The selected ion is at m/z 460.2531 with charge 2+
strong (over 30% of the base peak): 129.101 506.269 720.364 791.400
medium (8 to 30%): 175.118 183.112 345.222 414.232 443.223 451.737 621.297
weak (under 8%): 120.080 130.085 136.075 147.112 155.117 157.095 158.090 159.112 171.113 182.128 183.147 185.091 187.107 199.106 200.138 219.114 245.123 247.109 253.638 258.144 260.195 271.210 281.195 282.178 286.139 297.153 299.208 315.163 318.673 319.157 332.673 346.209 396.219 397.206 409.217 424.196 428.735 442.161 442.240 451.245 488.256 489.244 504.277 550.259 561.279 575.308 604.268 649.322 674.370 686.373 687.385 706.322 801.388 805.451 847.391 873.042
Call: KAVDPFSR [confident]
Mods: none | Calculated monoisotopic mass: 918.4923 Da | Mass error: -0.7 ppm | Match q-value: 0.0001 | Organism: Caenorhabditis elegans | Precursor neutral mass: 918.492 Da
Peak identities: {"y4": 506.27, "y7": 791.40, "y6": 720.36, "y5": 621.30, "precursor-NH3++": 451.74, "y1": 175.12, "b4": 414.23, "b2-NH3": 183.11, "b2": 200.14, "b3": 299.21, "y4-NH3": 489.24, "b4-NH3": 397.21, "b3-H2O": 281.20, "precursor-H2O++": 451.25, "Imm-F": 120.08, "b2-H2O": 182.13, "b4-H2O": 396.22, "int AV": 171.11, "b3-NH3": 282.18, "y1-NH3": 158.09, "y4++": 253.64, "y5-NH3": 604.27, "y4-H2O": 488.26, "y3": 409.22, "y2-NH3": 245.12, "int AVD": 286.14, "a3": 271.21, "b4-NH3++": 199.11}

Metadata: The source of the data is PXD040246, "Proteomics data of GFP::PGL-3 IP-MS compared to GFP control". The sample derives from Caenorhabditis elegans. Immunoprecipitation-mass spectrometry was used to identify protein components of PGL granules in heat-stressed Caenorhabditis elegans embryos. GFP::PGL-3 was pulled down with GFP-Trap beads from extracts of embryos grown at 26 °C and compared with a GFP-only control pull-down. Experimental condition: material: embryos; treatment: heat stress (26 °C); extract: GFP-Trap immunoprecipitation. Cleavage enzyme: trypsin. Spectra were acquired by HCD fragmentation; the instrument was Orbitrap Exploris 480.